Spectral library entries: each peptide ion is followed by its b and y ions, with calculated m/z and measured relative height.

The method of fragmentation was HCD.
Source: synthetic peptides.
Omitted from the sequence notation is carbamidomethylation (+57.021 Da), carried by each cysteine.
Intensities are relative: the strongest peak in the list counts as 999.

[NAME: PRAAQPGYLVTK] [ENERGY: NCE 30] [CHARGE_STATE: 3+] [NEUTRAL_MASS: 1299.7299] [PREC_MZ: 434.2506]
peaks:
Masse 147.113 Int. 317 = y1, Masse 198.621 Int. 88 = b4^2, Masse 248.160 Int. 273 = y2, Masse 254.161 Int. 76 = b2, Masse 262.651 Int. 555 = b5^2, Masse 311.177 Int. 87 = b6^2, Masse 325.198 Int. 73 = b3, Masse 339.688 Int. 81 = b7^2, Masse 347.229 Int. 280 = y3, Masse 389.229 Int. 999 = y7^2
Masse 396.235 Int. 652 = b4, Masse 421.219 Int. 52 = b8^2, Masse 453.258 Int. 29 = y8^2, Masse 460.313 Int. 301 = y4, Masse 524.294 Int. 963 = b5, Masse 524.295 Int. 963 = y10^2, Masse 623.376 Int. 204 = y5, Masse 678.368 Int. 103 = b7, Masse 680.398 Int. 477 = y6, Masse 777.451 Int. 821 = y7

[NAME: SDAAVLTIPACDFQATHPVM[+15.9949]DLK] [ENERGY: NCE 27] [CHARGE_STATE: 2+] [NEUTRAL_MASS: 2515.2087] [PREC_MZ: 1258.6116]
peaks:
Masse 345.140 Int. 155 = b4, Masse 444.209 Int. 273 = b5, Masse 557.293 Int. 164 = b6, Masse 658.341 Int. 207 = b7, Masse 718.380 Int. 194 = y6, Masse 771.425 Int. 52 = b8, Masse 855.439 Int. 48 = y7, Masse 873.403 Int. 151 = y15^2, Masse 929.945 Int. 83 = y16^2, Masse 980.469 Int. 112 = y17^2
Masse 1037.011 Int. 82 = y18^2, Masse 1302.651 Int. 74 = y11, Masse 1745.799 Int. 999 = y15, Masse 1858.883 Int. 72 = y16, Masse 1959.930 Int. 112 = y17

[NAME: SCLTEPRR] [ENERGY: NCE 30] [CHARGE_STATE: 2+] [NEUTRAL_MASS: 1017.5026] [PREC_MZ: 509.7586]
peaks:
Masse 175.119 Int. 763 = y1, Masse 248.070 Int. 999 = b2, Masse 279.161 Int. 36 = y4^2, Masse 329.685 Int. 108 = y5^2, Masse 361.154 Int. 239 = b3, Masse 386.227 Int. 229 = y6^2, Masse 428.273 Int. 933 = y3, Masse 462.202 Int. 129 = b4, Masse 466.243 Int. 257 = y7^2, Masse 557.315 Int. 123 = y4
Masse 591.244 Int. 99 = b5, Masse 658.363 Int. 351 = y5, Masse 771.447 Int. 250 = y6, Masse 844.398 Int. 259 = b7